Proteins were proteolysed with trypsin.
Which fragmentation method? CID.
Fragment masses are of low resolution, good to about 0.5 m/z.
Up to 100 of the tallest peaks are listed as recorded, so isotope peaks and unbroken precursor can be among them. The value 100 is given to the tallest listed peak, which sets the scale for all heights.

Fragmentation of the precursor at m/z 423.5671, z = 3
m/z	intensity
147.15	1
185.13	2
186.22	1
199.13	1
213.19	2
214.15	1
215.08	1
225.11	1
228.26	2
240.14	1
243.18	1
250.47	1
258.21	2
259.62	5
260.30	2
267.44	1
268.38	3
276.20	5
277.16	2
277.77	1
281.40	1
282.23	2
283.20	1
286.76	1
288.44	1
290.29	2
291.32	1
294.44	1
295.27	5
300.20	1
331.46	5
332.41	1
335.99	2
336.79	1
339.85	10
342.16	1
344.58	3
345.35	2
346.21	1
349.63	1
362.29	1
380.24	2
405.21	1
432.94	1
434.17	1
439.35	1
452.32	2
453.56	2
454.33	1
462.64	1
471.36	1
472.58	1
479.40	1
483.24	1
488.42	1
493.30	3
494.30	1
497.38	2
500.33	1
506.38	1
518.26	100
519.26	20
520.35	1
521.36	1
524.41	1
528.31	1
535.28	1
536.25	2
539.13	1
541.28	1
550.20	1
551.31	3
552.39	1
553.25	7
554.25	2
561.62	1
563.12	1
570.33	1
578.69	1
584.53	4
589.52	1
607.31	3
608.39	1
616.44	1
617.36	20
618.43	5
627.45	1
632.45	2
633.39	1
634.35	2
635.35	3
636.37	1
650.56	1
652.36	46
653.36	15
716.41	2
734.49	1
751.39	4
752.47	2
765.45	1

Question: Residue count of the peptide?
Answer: Peptide length = 11 residues.

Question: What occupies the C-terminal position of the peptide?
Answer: That is lysine (K).

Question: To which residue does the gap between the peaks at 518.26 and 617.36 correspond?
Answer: They sit 99.10 apart, and that matches valine (V) (residue mass 99.07).

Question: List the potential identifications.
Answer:
#1 TSHINVVLEEK: 99%

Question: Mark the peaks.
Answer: y2-18 (258.21); y4^2 (259.62); y2 (276.20); y4 (518.26); y4 isotope (519.26); b5 (553.25); b5 isotope (554.25); y10^2 (584.53); y5 (617.36); y5 isotope (618.43); b6-18 (634.35); b6-17 (635.35); b6-17 isotope (636.37); b6 (652.36); b6 isotope (653.36); b7 (751.39); b7 isotope (752.47)

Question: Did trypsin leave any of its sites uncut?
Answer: None present.

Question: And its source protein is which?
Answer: Large ribosomal subunit protein uL22 (rplV, Q6MJ19, Bdellovibrio bacteriovorus), residues 100 to 110.

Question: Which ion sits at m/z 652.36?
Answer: m/z 652.36 represents b6, namely the first 6 residues (TSHINV), charge 1+.

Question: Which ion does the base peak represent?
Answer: The annotation at m/z 518.26 is y4, which stands for the last 4 residues (LEEK), charge 1+.